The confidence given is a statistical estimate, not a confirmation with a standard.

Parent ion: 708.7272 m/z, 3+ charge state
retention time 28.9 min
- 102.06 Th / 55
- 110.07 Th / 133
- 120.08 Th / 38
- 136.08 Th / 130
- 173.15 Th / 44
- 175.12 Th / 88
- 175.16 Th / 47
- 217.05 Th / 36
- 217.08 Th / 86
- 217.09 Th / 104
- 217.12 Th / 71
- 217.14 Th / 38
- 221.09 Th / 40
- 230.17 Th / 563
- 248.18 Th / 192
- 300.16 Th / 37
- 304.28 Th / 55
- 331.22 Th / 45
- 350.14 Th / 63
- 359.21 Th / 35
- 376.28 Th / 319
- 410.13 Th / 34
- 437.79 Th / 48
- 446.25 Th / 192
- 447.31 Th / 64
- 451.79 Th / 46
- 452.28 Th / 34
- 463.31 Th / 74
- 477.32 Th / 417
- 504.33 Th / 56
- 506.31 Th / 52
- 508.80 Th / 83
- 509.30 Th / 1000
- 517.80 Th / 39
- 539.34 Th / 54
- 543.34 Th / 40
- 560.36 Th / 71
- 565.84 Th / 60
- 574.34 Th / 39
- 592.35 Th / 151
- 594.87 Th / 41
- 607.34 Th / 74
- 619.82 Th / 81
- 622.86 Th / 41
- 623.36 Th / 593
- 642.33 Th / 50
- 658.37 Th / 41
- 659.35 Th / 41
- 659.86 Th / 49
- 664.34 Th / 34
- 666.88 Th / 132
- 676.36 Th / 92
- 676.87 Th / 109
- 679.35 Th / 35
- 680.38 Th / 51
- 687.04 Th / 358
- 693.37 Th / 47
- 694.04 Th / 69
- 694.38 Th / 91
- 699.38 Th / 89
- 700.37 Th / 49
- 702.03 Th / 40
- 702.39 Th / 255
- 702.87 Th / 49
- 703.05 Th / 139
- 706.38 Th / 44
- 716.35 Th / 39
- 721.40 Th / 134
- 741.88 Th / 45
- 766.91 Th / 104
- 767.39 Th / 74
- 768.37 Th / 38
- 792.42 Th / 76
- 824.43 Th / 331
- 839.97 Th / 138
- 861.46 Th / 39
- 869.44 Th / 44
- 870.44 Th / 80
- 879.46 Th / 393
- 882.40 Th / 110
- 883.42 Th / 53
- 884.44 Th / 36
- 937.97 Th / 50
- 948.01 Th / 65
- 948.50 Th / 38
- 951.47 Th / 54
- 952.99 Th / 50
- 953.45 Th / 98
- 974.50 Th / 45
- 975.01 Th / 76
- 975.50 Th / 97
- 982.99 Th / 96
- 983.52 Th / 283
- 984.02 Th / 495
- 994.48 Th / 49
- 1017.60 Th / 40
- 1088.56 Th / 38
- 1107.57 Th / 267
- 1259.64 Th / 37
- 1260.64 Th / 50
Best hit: (+229.16)-TDK(+229.16)VDLDSAEDTK(+229.16)
Reliability: secure
Error: +1.5 ppm; Bonds covered: 11 of 12; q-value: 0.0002; Protein: DENN domain containing 4C (Dennd4c, A0ABK0L1E9); Residues: 661-673; Protein's organism: Rattus norvegicus; Residues the ladder does not order: K3-V4
Fragment ions: 102.06 immonium E, 230.17 cleaved tag, 331.22 b1, 376.28 y1, 446.25 b2, 451.79 b4(2+), 477.32 y2, 509.30 b5(2+), 565.84 b6(2+), 574.34 y3-H2O, 592.35 y3, 623.36 b7(2+), 658.37 b8-NH3(2+), 666.88 b8(2+), 702.39 b9(2+), 703.05 p-NH3(3+), 721.40 y4, 766.91 b10(2+), 792.42 y5, 824.43 b11(2+), 839.97 y11(2+), 861.46 y6-H2O, 879.46 y6, 994.48 y7, 1017.60 b5, 1107.57 y8

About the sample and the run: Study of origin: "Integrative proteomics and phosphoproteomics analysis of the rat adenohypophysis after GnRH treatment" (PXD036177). The specimen is from Rattus norvegicus. Conditions of this sample: material: adenohypophysis; multiplexed conditions: negative control and GnRH (gonadorelin) treated. Digestion was done with trypsin. Note that the data were acquired on Q Exactive HF with HCD fragmentation.